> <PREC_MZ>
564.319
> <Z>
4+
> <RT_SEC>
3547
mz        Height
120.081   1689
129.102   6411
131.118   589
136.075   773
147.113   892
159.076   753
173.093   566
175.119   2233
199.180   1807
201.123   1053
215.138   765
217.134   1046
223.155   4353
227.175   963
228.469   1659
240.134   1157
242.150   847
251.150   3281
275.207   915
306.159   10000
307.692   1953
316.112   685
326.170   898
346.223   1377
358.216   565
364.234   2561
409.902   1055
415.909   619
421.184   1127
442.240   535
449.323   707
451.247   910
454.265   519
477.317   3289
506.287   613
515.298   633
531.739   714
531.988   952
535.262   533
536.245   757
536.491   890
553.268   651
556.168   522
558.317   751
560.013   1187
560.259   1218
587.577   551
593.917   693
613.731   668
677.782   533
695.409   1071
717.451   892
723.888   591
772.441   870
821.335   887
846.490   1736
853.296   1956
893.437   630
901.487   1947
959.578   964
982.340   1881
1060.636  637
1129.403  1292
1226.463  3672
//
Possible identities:
  LQKPVEIAEDATLEETLVKK (0.90)
Mods: none
Calculated mass: 2253.2468 Da
Explained intensity: 16%
Backbone bonds with an ion: 8 of 19
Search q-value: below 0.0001
Neutral mass: 2253.247 Da
Stretches of unproven order: L1-Q2, K3-E6, A8-T12, E15-V18
Fragment ions: 147.113 y1 | 275.207 y2 | 717.451 y6 | 846.490 y7 | 959.578 y8 | 723.888 y13++ | 242.150 b2 | 695.409 b6 | 129.102 y1-H2O

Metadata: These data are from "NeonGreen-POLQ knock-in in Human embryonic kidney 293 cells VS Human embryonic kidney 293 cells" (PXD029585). organism=Homo sapiens. Sample details: strain: HEK-293T; material: nuclear extract; extract: mNeonGreen-Trap immunoprecipitation. Digestion protease: trypsin. MS/MS on Orbitrap Exploris 480, fragmentation by HCD.